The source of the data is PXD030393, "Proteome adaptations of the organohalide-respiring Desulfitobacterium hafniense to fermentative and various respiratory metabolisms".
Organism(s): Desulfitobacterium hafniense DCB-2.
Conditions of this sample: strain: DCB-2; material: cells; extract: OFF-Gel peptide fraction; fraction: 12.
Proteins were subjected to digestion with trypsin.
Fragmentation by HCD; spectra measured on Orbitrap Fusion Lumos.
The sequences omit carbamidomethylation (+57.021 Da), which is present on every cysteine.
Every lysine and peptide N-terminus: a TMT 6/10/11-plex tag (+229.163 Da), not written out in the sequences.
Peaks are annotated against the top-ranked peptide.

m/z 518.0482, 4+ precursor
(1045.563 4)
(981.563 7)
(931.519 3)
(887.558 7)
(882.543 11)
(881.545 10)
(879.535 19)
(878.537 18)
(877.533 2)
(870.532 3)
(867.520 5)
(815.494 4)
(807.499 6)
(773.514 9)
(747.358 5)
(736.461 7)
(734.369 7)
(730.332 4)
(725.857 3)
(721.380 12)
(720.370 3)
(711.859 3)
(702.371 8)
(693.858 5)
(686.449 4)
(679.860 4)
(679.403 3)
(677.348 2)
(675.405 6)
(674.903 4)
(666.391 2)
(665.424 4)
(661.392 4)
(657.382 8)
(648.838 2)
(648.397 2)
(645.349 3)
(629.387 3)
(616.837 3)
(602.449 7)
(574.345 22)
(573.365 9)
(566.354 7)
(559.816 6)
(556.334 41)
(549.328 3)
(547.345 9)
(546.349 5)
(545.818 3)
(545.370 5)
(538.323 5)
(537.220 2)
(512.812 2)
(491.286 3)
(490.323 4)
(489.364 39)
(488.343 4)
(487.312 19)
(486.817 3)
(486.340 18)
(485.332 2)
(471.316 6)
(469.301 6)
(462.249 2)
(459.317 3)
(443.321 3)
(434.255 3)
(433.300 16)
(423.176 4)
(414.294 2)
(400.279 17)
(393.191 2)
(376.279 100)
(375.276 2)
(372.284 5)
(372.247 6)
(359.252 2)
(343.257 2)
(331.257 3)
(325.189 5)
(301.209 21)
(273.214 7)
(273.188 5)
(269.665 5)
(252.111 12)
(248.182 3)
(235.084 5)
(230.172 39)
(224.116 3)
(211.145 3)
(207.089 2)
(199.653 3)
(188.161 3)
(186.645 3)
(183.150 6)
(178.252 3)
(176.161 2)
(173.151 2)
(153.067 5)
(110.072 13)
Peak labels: imm. H 110.072; PL-CO internal 183.150; PL internal 211.145; NH-CO internal 224.116; whole tag 230.172; NH internal 252.111; a1+ 273.214; b1+ 301.209; PLN internal 325.189; y1-NH3+ 359.252; a2+ 372.284; y1+ 376.279; b2+ 400.279; NHNG internal 423.176; a3+ 459.317; PLNH internal 462.249; b3-H2O+ 469.301; b3+ 487.312; y2+ 489.364; y7++ 512.812; a4+ 546.349; b4-H2O+ 556.334; b4+ 574.345; y3+ 602.449; b10++ 648.838; b5-CH4SO+ 657.382; y10-NH3++ 666.391; y10++ 674.903; y10++ isotope 675.405; b11++ 677.348; b5+ 721.380; b12-NH3++ 725.857; b12++ 734.369; y5+ 773.514; b7-CH4SO+ 867.520; y6-NH3+ 870.532; y6+ 887.558; b7+ 931.519; b8-CH4SO+ 981.563; b8+ 1045.563
Leading candidate: AVSSM[+15.9949]PLNHNGNLIK (prob. 0.99)
Calculated monoisotopic mass: 2068.1505 Da | Error: +6.4 ppm | Intensity explained: 61% | Order taken from the database: P6-L7